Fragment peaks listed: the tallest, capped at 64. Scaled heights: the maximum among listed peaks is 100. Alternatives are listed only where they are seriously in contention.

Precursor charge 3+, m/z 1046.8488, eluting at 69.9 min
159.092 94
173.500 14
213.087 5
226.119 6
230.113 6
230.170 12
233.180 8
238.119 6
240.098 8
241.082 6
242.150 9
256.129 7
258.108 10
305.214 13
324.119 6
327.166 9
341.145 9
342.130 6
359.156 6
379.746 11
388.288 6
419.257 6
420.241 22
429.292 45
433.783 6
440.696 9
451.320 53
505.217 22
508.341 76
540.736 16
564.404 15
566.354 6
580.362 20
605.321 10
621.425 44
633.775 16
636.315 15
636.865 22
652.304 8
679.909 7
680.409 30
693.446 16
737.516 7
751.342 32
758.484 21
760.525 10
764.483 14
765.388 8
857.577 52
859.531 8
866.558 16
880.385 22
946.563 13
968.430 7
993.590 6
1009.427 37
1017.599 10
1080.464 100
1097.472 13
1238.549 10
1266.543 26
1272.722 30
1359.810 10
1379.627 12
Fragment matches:
1080.46: b7
159.09: Imm-W
508.34: y2
451.32: y1
621.43: y3
1009.43: b6
751.34: b4
1272.72: y10
1266.54: b8
636.87: y10++
420.24: b1
880.39: b5
758.48: y4
636.32: b3
305.21: intact tag
946.56: y6
1379.63: b9
379.75: y4++
258.11: int QE
1238.55: a8
1017.60: y7
341.15: int QET-H2O
242.15: int IQ
327.17: int PSAA
859.53: y5
240.10: int QE-H2O
256.13: int PSA
359.16: int QET
238.12: int PSA-H2O
230.11: int SAA
Hits:
#1 [+304.2071]-DSEDEEAWIQETEPSAASTHLGK[+304.2071] [0.99]
Modifications: a TMTpro tag on the N-terminus and a TMTpro tag on K23
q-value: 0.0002
Protein match: Spectrin alpha chain, erythrocytic 1 (Spta1, D4A678)
Neutral mass: 3137.525 Da
Order taken from the database: S2-E3, Q10-E13, P14-A16

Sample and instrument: In terms of species, the sample is from Rattus norvegicus. Conditions of this sample: material: whole brain. Enzyme used for proteolysis: trypsin. How were the spectra acquired? On Orbitrap Fusion, using HCD.